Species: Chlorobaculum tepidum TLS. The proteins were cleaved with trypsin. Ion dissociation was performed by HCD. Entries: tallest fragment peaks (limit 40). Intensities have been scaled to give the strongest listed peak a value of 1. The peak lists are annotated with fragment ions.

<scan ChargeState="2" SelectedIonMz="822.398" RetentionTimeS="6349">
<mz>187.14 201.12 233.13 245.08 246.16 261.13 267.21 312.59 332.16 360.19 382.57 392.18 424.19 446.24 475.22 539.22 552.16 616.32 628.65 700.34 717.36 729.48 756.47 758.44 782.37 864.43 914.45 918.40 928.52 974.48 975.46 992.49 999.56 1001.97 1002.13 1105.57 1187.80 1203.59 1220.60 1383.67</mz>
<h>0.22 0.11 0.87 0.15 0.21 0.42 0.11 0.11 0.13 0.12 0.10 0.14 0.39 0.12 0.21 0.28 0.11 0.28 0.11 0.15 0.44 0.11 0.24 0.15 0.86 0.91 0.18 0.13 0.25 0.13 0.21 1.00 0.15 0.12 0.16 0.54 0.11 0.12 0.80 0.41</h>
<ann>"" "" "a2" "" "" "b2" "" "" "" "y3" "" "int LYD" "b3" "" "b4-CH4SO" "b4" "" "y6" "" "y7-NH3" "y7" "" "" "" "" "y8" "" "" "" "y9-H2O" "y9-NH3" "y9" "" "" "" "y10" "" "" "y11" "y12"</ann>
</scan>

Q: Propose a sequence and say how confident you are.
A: M[Oxidation]LYDIQFTGQAANR 0.99

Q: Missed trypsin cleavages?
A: No.

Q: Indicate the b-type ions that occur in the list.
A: b2, b3 and b4.